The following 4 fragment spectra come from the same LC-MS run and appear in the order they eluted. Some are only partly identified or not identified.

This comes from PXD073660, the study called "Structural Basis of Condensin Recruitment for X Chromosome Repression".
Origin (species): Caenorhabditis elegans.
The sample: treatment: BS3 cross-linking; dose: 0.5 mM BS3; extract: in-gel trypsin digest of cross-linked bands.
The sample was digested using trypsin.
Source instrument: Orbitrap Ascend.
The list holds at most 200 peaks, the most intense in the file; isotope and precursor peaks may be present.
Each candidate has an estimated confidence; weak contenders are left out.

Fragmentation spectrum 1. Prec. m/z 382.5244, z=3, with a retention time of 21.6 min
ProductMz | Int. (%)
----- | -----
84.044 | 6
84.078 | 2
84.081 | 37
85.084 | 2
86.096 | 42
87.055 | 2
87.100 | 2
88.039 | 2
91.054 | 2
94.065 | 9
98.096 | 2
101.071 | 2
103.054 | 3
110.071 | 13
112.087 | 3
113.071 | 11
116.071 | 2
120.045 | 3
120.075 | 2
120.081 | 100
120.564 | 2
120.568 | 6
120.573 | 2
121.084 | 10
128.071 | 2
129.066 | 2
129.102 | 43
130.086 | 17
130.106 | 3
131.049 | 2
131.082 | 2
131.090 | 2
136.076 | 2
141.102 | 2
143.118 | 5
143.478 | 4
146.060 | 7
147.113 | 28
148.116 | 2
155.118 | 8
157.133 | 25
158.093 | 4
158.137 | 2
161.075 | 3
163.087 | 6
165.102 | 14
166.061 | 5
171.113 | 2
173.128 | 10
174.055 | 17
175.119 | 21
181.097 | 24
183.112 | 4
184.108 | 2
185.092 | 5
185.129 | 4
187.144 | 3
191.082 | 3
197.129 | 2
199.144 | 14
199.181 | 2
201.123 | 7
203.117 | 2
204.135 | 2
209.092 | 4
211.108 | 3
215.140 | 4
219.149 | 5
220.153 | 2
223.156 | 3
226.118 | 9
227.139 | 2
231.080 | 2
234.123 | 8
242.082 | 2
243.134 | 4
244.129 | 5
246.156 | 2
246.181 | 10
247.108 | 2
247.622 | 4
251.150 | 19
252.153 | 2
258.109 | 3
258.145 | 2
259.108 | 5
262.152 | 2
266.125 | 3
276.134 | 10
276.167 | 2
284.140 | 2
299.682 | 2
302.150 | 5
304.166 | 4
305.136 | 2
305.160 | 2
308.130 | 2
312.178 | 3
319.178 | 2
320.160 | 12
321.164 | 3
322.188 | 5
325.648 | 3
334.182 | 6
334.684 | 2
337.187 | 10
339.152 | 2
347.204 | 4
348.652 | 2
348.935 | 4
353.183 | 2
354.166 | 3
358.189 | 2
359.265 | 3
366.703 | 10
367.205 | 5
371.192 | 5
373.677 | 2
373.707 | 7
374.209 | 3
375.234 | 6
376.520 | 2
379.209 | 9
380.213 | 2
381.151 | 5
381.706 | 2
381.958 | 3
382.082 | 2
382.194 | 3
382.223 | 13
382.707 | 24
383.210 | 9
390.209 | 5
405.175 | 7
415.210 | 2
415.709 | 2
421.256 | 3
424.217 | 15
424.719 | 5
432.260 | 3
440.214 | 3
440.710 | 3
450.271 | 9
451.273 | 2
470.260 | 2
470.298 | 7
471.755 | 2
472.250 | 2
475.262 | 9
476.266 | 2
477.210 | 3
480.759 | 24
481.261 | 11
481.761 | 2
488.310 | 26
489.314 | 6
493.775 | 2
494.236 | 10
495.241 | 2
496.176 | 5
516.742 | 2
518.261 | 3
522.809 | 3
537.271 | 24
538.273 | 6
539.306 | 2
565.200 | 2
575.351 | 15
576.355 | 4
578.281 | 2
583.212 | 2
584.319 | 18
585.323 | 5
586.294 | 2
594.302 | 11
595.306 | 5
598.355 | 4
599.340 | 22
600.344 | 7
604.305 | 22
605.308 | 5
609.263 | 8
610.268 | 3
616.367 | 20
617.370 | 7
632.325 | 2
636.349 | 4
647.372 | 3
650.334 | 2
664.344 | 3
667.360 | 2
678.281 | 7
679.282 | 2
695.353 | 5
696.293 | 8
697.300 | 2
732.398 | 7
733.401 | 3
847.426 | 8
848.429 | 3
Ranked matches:
- IHQDDSLW(+3.99)K (confidence 90%)
Calculated monoisotopic mass: 1144.5513 Da
Backbone bonds with an ion: 8 of 8
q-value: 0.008
Neutral mass: 1144.551 Da
Peaks accounted for: 84.044 (immonium Q-NH3), 84.081 (immonium K-NH3), 85.084 (immonium K-NH3 M+1), 86.096 (immonium L/I), 87.100 (immonium L/I M+1), 88.039 (immonium D), 101.071 (immonium Q), 110.071 (immonium H), 129.102 (y1-H2O), 130.086 (y1-NH3), 130.106 (y1-H2O M+1), 147.113 (y1), 148.116 (y1 M+1), 223.156 (a2), 247.622 (b4²⁺), 251.150 (b2), 252.153 (b2 M+1), 305.136 (b5²⁺), 319.178 (y2-H2O), 320.160 (y2-NH3), 321.164 (y2-NH3 M+1), 337.187 (y2), 348.652 (b6²⁺), 376.520 (parent-H2O³⁺), 379.209 (b3), 380.213 (b3 M+1), 432.260 (y3-H2O), 450.271 (y3), 451.273 (y3 M+1), 477.210 (b4-NH3), 494.236 (b4), 495.241 (b4 M+1), 516.742 (y8²⁺), 609.263 (b5), 610.268 (b5 M+1), 678.281 (b6-H2O), 679.282 (b6-H2O M+1), 696.293 (b6), 697.300 (b6 M+1)

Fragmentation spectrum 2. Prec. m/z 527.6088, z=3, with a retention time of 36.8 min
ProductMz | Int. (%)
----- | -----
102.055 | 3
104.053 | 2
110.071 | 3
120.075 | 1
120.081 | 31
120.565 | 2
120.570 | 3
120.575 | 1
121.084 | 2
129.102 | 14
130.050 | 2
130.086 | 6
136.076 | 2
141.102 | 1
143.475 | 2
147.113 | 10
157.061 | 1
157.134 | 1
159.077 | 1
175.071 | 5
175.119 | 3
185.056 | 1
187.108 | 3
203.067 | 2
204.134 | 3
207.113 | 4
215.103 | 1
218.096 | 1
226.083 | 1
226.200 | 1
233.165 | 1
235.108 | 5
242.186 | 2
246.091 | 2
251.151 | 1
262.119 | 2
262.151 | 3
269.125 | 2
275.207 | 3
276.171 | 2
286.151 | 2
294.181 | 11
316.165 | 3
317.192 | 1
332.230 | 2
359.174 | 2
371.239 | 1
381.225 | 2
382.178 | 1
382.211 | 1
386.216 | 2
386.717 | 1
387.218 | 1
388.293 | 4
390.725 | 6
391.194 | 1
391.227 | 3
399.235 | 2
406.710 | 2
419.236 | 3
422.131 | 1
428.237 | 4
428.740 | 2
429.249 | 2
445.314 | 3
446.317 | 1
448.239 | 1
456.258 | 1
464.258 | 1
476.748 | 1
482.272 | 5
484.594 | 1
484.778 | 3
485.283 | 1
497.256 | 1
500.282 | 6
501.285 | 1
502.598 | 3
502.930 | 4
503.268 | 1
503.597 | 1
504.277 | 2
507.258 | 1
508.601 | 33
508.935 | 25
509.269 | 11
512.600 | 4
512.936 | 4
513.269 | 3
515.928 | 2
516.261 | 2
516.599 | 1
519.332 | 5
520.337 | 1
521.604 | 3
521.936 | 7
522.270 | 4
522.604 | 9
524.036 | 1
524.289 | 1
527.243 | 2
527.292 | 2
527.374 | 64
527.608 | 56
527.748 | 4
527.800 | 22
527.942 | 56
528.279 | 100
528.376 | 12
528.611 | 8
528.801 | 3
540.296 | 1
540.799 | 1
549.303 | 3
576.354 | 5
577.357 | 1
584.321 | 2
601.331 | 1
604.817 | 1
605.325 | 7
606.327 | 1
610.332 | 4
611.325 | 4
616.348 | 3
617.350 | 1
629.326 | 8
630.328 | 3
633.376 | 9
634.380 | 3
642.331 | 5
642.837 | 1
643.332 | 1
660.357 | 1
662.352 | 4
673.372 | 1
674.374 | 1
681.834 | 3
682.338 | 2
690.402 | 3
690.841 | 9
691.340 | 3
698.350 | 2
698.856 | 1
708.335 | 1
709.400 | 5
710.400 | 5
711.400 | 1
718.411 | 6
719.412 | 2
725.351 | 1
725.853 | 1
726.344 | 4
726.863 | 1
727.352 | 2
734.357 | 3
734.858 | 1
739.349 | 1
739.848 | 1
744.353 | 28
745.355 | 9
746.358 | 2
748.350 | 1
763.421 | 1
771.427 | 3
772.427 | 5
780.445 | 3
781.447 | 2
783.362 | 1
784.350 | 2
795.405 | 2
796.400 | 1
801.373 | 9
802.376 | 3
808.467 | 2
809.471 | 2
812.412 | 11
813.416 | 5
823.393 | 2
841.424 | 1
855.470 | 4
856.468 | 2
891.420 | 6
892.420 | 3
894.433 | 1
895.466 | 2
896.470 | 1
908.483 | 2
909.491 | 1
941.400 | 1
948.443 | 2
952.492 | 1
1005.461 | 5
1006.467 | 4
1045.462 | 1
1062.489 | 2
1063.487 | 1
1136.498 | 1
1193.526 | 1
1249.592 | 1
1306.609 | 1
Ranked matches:
- ERITED(+57.02)FNMLKK (confidence 65%)
- ERITE(+57.02)DFNMLKK (confidence 5%)
The doubt is over which residue is modified.
Neutral mass: 1579.805 Da
Peaks accounted for (first sequence): 102.055 (a1), 104.053 (immonium M), 120.081 (immonium F), 129.102 (y1-H2O), 130.086 (y1-NH3), 147.113 (y1), 269.125 (b2-NH3), 275.207 (y2), 286.151 (b2), 317.192 (y5²⁺), 359.174 (internal NML), 371.239 (a3), 381.225 (b3-H2O), 382.211 (b3-NH3), 388.293 (y3), 390.725 (y6²⁺), 391.227 (y6²⁺ M+1), 399.235 (b3), 476.748 (y7²⁺), 482.272 (b4-H2O), 484.594 (y11³⁺), 500.282 (b4), 501.285 (b4 M+1), 519.332 (y4), 520.337 (y4 M+1), 521.604 (parent-H2O³⁺), 521.936 (parent-NH3³⁺), 522.270 (parent-NH3³⁺ M+1), 527.608 (parent³⁺), 527.942 (parent³⁺ M+1), 528.279 (parent³⁺ M+2), 528.611 (parent³⁺ M+3), 601.331 (a5), 616.348 (y5-NH3), 617.350 (y5-NH3 M+1), 629.326 (b5), 630.328 (b5 M+1), 633.376 (y5), 634.380 (y5 M+1), 763.421 (y6-NH3), 780.445 (y6), 781.447 (y6 M+1), 783.362 (b6-H2O), 784.350 (b6-NH3), 801.373 (b6), 802.376 (b6 M+1), 948.443 (b7), 952.492 (y7), 1045.462 (b8-NH3), 1062.489 (b8), 1063.487 (b8 M+1), 1193.526 (b9), 1306.609 (b10)

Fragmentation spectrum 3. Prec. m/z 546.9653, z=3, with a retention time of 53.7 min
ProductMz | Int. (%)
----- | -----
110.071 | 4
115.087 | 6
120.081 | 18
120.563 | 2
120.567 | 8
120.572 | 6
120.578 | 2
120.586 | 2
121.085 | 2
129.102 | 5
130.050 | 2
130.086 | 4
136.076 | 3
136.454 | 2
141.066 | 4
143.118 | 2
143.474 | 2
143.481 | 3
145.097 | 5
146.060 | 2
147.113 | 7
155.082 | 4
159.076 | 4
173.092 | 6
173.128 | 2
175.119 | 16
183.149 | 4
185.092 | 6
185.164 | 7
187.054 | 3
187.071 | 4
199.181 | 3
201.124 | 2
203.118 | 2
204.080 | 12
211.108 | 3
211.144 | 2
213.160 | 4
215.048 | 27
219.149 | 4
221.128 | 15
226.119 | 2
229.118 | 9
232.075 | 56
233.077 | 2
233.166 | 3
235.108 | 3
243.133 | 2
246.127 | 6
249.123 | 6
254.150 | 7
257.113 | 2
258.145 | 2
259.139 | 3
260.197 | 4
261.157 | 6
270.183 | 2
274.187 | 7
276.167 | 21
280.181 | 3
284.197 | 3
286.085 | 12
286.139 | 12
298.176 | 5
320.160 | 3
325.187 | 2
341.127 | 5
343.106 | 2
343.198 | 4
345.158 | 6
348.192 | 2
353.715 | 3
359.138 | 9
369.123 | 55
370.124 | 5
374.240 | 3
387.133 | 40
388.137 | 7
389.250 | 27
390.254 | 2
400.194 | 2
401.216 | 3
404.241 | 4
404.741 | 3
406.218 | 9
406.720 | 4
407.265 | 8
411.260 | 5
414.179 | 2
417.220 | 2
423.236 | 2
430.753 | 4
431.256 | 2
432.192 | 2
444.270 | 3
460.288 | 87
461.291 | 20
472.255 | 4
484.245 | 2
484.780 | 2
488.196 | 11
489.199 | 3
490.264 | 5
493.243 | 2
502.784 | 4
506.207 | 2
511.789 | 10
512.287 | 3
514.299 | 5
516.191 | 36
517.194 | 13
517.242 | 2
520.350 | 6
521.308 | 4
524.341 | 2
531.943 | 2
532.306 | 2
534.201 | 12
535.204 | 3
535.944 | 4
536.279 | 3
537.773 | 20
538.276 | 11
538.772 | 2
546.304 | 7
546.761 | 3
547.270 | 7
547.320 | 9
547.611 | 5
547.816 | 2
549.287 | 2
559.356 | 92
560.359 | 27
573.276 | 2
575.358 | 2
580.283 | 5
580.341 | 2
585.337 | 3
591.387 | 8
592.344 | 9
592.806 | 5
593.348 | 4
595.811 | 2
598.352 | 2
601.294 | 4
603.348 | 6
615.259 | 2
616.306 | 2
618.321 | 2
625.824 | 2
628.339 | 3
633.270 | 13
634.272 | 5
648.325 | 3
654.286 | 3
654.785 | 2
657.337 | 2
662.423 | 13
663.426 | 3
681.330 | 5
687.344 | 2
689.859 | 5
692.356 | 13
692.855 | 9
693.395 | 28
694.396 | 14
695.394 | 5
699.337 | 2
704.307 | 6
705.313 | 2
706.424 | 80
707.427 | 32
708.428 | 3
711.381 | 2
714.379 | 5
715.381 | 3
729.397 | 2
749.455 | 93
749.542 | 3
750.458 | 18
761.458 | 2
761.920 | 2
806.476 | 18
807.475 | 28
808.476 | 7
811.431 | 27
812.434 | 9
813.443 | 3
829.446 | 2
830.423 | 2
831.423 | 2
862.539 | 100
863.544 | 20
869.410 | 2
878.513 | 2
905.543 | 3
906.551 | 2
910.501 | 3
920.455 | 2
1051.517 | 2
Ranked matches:
- LVAVQSMVPLE(-18.01)TDVR (confidence 30%)
- LVAVQSMVPLET(-18.01)DVR (confidence 5%)
The doubt is over which residue is modified.
Neutral mass: 1637.874 Da
Peaks accounted for (first sequence): 175.119 (y1), 185.164 (a2), 213.160 (b2), 274.187 (y2), 284.197 (b3), 406.218 (y7²⁺), 406.720 (y7²⁺ M+1), 472.255 (y4-H2O), 490.264 (y4), 580.341 (b6-H2O), 598.352 (b6), 601.294 (y5), 711.381 (b7-H2O), 714.379 (y6), 715.381 (y6 M+1), 729.397 (b7), 811.431 (y7), 812.434 (y7 M+1), 813.443 (y7 M+2), 910.501 (y8)

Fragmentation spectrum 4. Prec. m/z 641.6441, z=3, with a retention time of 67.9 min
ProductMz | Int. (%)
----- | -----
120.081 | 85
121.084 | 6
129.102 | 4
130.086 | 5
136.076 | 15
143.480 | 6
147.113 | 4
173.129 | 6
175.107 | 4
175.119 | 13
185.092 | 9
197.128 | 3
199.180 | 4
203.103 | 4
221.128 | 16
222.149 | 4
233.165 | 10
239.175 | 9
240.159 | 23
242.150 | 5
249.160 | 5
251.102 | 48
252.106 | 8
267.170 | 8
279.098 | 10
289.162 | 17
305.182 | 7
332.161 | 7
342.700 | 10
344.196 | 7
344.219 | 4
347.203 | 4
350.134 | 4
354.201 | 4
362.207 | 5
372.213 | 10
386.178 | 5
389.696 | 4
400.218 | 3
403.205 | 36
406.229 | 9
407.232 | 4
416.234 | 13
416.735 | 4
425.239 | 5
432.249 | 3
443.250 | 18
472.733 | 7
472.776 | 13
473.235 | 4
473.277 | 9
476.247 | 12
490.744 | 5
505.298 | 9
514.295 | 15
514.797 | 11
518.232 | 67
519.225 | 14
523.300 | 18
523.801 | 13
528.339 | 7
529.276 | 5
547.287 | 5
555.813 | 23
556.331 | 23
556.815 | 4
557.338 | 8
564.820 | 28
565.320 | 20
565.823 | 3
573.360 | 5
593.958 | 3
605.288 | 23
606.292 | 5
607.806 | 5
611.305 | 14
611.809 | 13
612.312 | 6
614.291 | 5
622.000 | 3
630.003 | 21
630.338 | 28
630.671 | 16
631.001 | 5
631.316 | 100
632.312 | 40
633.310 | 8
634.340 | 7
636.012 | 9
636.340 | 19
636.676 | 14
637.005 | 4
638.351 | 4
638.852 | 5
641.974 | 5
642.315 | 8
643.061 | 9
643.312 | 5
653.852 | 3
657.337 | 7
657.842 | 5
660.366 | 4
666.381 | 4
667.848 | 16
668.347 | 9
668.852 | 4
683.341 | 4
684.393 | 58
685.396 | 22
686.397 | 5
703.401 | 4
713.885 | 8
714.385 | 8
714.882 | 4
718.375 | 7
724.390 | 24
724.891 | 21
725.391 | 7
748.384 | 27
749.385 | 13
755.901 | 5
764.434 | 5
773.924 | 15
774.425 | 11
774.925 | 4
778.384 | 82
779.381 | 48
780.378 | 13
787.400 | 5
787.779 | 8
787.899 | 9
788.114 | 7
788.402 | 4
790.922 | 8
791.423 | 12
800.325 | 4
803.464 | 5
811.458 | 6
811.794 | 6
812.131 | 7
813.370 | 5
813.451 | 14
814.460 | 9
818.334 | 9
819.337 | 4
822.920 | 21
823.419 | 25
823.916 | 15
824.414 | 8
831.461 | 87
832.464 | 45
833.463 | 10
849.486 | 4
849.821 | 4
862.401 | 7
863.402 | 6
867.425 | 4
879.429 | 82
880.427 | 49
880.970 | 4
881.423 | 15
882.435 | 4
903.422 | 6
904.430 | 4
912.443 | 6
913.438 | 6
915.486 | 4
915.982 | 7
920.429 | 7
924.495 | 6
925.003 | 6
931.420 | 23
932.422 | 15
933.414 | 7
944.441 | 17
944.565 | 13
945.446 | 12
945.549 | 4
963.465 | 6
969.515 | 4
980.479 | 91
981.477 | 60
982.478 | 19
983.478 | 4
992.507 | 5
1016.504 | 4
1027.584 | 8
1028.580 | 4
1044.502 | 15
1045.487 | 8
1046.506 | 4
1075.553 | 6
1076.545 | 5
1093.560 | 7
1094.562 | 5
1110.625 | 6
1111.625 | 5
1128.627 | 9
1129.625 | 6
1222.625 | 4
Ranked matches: unidentified
Neutral mass: 1921.910 Da